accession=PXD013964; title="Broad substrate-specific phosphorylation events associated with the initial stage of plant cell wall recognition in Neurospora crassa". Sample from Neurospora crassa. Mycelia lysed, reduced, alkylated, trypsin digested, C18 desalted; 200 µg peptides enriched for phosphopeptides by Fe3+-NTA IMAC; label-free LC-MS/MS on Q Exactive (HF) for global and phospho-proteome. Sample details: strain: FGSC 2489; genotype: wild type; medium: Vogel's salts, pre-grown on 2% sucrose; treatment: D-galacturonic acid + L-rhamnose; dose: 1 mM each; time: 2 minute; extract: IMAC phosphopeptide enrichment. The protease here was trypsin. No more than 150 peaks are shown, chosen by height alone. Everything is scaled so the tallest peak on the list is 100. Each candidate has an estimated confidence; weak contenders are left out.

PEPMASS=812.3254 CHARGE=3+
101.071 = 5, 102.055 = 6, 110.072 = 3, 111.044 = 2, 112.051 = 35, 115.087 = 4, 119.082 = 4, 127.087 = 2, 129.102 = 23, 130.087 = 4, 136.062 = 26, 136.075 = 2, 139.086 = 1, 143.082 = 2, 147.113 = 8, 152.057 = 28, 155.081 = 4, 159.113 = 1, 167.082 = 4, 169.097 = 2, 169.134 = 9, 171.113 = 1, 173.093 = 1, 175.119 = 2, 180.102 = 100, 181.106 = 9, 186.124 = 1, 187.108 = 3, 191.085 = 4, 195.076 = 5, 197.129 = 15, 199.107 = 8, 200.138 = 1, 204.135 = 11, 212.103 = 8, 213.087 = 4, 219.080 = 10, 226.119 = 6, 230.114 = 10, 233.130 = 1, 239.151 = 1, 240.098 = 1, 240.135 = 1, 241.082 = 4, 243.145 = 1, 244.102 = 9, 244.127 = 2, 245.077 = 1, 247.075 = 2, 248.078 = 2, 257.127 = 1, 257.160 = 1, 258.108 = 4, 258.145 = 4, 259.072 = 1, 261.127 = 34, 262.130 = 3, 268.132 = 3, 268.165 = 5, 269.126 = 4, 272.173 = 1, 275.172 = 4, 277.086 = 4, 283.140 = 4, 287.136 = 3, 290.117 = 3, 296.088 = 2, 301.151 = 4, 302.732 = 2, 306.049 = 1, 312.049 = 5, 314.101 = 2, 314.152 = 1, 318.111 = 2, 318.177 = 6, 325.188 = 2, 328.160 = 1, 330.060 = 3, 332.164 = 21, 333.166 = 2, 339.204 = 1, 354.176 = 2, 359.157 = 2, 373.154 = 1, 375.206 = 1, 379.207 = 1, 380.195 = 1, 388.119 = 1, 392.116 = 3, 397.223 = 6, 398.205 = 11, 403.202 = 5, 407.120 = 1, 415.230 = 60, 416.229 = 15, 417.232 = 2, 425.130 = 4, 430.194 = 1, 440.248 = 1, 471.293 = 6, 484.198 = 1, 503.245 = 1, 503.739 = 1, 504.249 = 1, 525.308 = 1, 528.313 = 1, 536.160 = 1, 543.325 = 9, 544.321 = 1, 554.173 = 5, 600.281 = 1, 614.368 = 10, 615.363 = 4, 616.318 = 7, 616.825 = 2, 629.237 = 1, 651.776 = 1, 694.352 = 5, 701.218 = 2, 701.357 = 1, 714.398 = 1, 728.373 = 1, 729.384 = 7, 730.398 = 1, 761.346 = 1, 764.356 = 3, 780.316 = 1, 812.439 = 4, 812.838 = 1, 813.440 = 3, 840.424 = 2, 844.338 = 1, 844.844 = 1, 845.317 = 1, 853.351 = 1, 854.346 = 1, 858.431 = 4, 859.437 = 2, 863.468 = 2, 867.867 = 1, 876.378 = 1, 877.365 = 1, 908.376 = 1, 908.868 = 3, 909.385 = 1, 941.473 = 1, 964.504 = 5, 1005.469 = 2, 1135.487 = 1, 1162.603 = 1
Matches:
- LM(ox)AATQEES(ph)DEEM(ox)EDAKPNGK (confidence 0.95)
Chemical formula: C93H152N25O45PS2 | Error: -0.4 ppm | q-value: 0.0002 | Protein match: FK506-binding protein 4 (fkr-4, Q7SCN0) | Position in protein: 116-136 | Taxon: Neurospora crassa | Measured neutral mass: 2433.954 Da | Order not fixed by the main ion series: L1-M2, Q6-E7, E8-E12
Fragment assignments:
101.071,imm(Q)
102.055,imm(E)
129.102,y1-H2O
130.087,y1-NH3
147.113,y1
186.124,y2-H2O
187.108,y2-NH3
197.129,b2-CH4SO
204.135,y2
226.119,int. AAT-H2O
233.130,a2
244.127,int. AAT
261.127,b2
262.130,b2 iso1
268.165,b3-CH4SO
269.126,int. PNG
290.117,int. M(ox)AA
301.151,y3-NH3
314.152,b3-H2O
318.177,y3
332.164,b3
333.166,b3 iso1
339.204,b4-CH4SO
359.157,int. TQE
375.206,a4
397.223,y4-H2O
398.205,y4-NH3
403.202,b4
415.230,y4
430.194,int. ATQE
440.248,b5-CH4SO
504.249,b5
543.325,y5
614.368,y6
729.384,y7
761.346,b7
840.424,y8-H2O
853.351,y15-H3PO4++
858.431,y8
859.437,y8 iso1
941.473,y9-CH4SO
1005.469,y9